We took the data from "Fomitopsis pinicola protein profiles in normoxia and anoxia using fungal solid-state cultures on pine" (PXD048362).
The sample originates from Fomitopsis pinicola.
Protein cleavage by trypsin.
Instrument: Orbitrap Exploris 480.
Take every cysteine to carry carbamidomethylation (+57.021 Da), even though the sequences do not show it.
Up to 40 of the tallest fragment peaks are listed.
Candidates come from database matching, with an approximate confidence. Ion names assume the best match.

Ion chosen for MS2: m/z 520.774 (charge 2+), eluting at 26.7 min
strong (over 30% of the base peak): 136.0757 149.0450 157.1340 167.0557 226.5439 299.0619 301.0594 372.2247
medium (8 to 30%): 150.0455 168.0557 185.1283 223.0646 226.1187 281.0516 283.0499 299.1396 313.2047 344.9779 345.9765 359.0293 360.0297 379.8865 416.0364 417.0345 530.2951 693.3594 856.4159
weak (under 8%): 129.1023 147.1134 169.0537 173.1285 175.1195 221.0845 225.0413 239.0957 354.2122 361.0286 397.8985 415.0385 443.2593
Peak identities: y1-H2O (129.1023) | imm(Y) (136.0757) | y1 (147.1134) | a2 (157.1340) | b2 (185.1283) | y3-H2O (354.2122) | y3 (372.2247) | y4 (443.2593) | y5 (530.2951) | y6 (693.3594) | y7 (856.4159)
Candidates: {"ALYYSAPQK": "very high, 99%"}
Modified residues: none; Elemental formula: C49H73N11O14; Calculated monoisotopic mass: 1039.5338 Da; Matched intensity: 31%; Order not fixed by the main ion series: A1-L2, P7-Q8